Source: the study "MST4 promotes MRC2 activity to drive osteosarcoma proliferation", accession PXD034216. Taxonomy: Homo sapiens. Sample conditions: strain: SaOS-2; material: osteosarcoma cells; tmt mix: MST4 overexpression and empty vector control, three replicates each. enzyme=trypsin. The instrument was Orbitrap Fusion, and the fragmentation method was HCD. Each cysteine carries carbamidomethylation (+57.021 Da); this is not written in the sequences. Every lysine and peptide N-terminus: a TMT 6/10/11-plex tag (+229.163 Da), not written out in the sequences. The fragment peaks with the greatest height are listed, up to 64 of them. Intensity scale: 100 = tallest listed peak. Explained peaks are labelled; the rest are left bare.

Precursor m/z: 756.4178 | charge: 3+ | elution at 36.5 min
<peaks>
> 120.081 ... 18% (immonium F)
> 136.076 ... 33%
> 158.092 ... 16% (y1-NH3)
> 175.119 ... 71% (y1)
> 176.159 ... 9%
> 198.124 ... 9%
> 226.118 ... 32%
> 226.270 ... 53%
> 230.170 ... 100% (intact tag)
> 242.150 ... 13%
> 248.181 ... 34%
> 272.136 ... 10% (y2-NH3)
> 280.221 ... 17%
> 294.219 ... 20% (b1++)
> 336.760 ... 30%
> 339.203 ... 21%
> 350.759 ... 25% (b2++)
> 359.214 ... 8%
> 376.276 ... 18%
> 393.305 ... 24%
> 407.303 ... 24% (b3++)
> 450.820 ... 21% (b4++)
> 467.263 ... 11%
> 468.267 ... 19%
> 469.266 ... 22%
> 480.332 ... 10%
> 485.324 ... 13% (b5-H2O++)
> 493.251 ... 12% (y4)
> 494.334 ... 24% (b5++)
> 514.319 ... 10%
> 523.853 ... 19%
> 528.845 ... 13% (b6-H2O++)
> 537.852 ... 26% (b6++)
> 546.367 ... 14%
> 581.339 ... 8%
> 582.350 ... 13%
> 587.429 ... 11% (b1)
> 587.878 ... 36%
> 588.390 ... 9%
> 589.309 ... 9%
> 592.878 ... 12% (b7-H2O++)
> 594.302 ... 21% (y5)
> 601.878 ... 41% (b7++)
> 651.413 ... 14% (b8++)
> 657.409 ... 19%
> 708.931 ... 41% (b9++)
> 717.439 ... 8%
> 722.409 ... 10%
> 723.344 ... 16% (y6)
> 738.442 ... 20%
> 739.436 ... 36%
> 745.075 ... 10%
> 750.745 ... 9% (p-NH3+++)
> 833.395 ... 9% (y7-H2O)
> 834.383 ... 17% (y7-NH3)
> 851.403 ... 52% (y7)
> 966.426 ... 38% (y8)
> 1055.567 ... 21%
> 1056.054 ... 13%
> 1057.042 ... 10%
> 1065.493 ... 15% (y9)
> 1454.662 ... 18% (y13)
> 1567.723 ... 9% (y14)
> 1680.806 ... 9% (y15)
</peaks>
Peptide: KLISSSQVDQETGFNR (very high)
Mods: only the fixed ones; Formula: C92[13C]8H165N25[15N]2O32; Precursor mass error: -0.3 ppm; Matched intensity: 54%; Bond coverage: 13 of 15; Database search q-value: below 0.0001; Taxon: Homo sapiens; Precursor neutral mass: 2266.232 Da; Order not fixed by the main ion series: G13-N15